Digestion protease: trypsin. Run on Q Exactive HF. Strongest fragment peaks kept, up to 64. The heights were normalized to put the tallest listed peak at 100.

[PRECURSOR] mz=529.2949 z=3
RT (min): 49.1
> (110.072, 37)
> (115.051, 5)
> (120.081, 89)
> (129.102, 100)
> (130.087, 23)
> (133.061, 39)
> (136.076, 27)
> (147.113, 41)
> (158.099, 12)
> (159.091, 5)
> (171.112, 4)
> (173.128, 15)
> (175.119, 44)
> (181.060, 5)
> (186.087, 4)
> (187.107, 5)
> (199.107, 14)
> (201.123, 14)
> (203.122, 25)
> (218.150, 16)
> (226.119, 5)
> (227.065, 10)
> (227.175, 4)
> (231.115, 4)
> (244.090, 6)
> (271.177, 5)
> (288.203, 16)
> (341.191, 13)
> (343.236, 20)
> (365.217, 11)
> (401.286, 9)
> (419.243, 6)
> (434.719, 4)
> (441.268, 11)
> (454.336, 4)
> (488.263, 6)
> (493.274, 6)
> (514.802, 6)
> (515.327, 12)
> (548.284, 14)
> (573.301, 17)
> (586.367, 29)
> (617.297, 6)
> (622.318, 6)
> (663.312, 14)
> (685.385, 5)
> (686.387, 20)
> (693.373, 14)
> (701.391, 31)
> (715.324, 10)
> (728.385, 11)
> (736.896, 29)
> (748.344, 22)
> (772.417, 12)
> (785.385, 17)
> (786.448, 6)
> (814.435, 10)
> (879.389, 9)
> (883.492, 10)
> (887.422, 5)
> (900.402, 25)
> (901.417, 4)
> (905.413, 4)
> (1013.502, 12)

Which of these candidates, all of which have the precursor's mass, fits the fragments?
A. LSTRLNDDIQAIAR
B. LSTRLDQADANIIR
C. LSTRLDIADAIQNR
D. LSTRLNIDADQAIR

B; LSTRLDQADANIIR. Compare the matched b and y ions: 5 for A, 12 for B, 6 for C and 5 for D.

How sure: high, 99%
Peaks accounted for:
175.119: y1
701.391: y6
586.367: y5
736.896: y13(2+)
686.387: b6
288.203: y2
173.128: a2
693.373: y12(2+)
201.123: b2
772.417: y7
515.327: y4
728.385: y13-17(2+)
814.435: b7
401.286: y3
786.448: a7
271.177: y2-17